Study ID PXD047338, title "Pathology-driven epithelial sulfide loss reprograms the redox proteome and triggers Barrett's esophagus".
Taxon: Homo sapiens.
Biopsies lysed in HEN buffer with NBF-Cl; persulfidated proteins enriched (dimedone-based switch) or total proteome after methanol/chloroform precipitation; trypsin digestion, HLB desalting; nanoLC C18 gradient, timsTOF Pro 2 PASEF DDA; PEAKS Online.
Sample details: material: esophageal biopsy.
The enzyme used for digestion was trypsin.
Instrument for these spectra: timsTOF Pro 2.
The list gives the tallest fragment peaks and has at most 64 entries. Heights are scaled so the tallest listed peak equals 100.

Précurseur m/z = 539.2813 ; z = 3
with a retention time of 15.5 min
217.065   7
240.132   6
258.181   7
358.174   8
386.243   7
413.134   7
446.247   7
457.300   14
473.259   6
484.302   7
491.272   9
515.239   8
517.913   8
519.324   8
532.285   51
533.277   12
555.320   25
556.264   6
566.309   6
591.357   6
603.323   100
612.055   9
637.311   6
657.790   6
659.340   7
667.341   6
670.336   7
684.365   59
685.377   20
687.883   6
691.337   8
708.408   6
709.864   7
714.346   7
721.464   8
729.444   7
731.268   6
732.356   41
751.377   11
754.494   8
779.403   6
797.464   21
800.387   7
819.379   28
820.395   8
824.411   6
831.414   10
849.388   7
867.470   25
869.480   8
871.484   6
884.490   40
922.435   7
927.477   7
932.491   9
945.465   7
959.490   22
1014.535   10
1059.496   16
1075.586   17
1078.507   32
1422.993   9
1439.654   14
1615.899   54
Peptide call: none found